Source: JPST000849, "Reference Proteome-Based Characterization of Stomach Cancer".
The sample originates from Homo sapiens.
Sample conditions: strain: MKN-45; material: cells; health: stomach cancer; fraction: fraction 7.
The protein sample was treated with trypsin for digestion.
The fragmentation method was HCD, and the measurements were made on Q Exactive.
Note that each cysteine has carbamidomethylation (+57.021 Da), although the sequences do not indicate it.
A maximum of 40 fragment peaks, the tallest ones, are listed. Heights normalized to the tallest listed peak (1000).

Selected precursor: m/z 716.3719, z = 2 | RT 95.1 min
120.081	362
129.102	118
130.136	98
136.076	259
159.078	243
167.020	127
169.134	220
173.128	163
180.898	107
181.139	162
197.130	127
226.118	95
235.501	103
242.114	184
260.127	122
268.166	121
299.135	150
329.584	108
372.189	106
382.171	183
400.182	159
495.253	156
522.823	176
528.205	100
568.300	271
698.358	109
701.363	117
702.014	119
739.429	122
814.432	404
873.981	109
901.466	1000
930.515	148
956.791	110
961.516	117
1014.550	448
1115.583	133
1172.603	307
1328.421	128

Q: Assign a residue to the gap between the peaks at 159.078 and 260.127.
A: The gap amounts to 101.049; the matching residue is threonine (T) at residue mass 101.048.

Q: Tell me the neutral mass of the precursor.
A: In daltons, 1430.729, from (m/z − 1.00728) × 2.

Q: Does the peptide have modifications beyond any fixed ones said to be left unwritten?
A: Yes, the peptide is modified: a heavy SILAC label on R14.

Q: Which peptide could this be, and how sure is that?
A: TGTGTLSVFGMQAR(+6.02) 99%

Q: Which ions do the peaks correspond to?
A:
181.139 y1
568.300 y5
814.432 y7
901.466 y8
1014.550 y9
1115.583 y10
1172.603 y11
159.078 b2
260.127 b3
242.114 b3-H2O
299.135 b4-H2O
400.182 b5-H2O
120.081 imm(F)